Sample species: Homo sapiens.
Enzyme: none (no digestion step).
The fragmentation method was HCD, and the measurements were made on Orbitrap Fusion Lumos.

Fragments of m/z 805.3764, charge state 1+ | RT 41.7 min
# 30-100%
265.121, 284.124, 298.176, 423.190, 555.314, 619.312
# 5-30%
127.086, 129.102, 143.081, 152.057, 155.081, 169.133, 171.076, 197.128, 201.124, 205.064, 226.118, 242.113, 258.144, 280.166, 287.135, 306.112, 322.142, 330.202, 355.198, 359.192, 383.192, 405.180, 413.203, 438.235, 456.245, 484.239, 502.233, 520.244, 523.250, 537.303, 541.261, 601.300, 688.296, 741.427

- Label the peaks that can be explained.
  169.133 = int. PV-28 | 197.128 = int. PV | 201.124 = y2-64 | 205.064 = int. GM[+15.9949] | 258.144 = y3-64 | 265.121 = y2 | 280.166 = int. PVT-18 | 284.124 = b3 | 298.176 = int. PVT | 306.112 = int. TGM[+15.9949] | 322.142 = y3 | 355.198 = a4 | 359.192 = y4-64 | 383.192 = b4 | 405.180 = y4-18 | 423.190 = y4 | 456.245 = a5 | 484.239 = b5 | 502.233 = int. PVTGM[+15.9949] | 523.250 = b6-18 | 541.261 = b6 | 555.314 = y6-64 | 601.300 = y6-18 | 619.312 = y6 | 688.296 = b7

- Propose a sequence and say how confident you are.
  DAPVTGM[+15.9949]V (99%)

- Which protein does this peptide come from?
  ADP-ribosylation factor-binding protein GGA2 (GGA2, Q9UJY4), residues 380 to 387.

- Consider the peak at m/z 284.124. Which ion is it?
  m/z 284.124, ion b3, the first 3 residues (DAP), charge 1+.

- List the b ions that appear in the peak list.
  b3, b4, b5, b6 and b7.

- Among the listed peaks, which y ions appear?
  y2, y3, y4 and y6.